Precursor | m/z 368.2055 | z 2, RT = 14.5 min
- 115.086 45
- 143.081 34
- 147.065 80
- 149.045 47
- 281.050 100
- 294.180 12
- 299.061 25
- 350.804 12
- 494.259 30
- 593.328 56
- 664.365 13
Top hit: AAVEAFK
Probability: 99%
Lower-ranked matches: -
Modifications: none | Share of listed intensity explained: 42% | Bonds covered: 4 of 6 | Source protein: Regulator of ribonuclease activity B (rraB, P0AF91) | Species: Escherichia coli | Measured neutral mass: 734.396 Da | Residues the ladder does not order: E4-A5, F6-K7
Assignments:
  115.086 a(2)
  143.081 b(2)
  294.180 y(2)
  494.259 y(4)
  593.328 y(5)
  664.365 y(6)

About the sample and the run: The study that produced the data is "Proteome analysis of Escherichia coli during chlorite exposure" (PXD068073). Sample species: Escherichia coli. Enzyme used for proteolysis: trypsin. The experiment used Orbitrap Astral as its mass spectrometer.